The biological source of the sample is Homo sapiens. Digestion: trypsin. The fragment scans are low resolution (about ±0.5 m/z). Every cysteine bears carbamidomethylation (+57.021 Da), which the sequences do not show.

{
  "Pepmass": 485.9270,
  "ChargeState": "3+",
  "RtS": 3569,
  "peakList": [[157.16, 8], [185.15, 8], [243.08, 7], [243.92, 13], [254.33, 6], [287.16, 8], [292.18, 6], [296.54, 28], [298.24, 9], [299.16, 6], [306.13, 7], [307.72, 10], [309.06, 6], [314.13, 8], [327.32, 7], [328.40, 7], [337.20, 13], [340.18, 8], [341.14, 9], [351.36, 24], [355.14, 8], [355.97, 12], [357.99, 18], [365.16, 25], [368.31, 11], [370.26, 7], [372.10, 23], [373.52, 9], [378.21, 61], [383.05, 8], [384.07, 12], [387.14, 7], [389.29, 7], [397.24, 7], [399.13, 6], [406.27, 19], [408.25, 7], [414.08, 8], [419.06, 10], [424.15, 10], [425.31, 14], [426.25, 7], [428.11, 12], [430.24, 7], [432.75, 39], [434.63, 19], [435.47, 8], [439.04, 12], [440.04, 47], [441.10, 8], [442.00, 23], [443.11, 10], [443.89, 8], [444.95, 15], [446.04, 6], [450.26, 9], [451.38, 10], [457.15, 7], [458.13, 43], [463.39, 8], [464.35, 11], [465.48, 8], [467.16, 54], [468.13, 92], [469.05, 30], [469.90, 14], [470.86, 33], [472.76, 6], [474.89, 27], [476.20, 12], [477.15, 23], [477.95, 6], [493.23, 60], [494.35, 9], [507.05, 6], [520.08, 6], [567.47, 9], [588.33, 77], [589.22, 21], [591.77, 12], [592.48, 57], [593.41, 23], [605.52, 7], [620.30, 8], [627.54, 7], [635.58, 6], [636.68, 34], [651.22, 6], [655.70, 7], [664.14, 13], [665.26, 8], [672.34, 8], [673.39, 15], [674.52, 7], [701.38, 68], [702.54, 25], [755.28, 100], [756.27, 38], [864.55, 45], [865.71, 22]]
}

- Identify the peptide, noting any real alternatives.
  ALQQFLYVQM[+15.9949]AK - 99%

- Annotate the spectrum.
  a2+: 157.16
b2+: 185.15
b6++: 351.36
y3+: 365.16
y6++: 378.21
b7++: 432.75
y7++: 434.63
y4-NH3+: 476.20
y4+: 493.23
y4+ isotope: 494.35
b5+: 588.33
b5+ isotope: 589.22
y5+: 592.48
y5+ isotope: 593.41
y10++: 636.68
b6+: 701.38
b6+ isotope: 702.54
y6+: 755.28
y6+ isotope: 756.27
b7+: 864.55
b7+ isotope: 865.71